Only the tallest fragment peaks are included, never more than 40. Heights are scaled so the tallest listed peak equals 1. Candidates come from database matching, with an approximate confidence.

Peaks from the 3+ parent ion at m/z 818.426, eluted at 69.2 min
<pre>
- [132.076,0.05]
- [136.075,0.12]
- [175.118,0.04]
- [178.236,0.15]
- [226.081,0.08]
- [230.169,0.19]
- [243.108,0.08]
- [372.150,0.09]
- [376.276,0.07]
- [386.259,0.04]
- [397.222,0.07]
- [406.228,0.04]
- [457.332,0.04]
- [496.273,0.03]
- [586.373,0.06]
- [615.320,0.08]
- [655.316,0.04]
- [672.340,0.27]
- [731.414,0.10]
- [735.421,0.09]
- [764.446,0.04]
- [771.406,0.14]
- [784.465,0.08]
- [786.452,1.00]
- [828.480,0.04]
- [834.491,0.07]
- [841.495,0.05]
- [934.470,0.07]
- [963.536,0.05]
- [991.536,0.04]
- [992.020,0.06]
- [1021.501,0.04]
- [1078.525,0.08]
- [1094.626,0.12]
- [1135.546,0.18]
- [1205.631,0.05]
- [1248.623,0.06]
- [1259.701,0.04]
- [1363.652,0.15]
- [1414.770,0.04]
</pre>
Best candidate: NQEVK(+229.16)YVDLGGSYVGPTQNR (confident)
Modified residues: a TMT 6/10/11-plex tag on K5
Share of listed intensity explained: 54%
Source protein: Amine oxidase (MAOB, A0ABI7VS46)
Location: 50-69
Order not fixed by the main ion series: N1-Q2, P16-N19
Annotated peaks: 136.08 -> imm Y, 175.12 -> y1, 226.08 -> b2-NH3, 230.17 -> cleaved tag, 243.11 -> b2, 372.15 -> b3, 406.23 -> b5-NH3^2+, 457.33 -> internal VK(+229.16), 496.27 -> b6^2+, 586.37 -> internal EVK(+229.16), 615.32 -> y5, 655.32 -> y6-NH3, 672.34 -> y6, 735.42 -> internal K(+229.16)YVD, 771.41 -> y7, 828.48 -> b5, 934.47 -> y8, 963.54 -> a6, 991.54 -> b6, 992.02 -> y16^2+, 1021.50 -> y9, 1078.53 -> y10, 1135.55 -> y11, 1205.63 -> b8, 1248.62 -> y12, 1363.65 -> y13

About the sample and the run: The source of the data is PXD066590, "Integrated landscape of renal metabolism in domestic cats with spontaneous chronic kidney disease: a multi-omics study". The sample material stems from Felis catus. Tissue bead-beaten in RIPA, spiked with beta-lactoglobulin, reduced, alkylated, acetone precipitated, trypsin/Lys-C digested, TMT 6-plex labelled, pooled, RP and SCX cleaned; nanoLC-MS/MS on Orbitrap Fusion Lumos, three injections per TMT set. Digested with trypsin. Mass spectrometer: Orbitrap Fusion Lumos.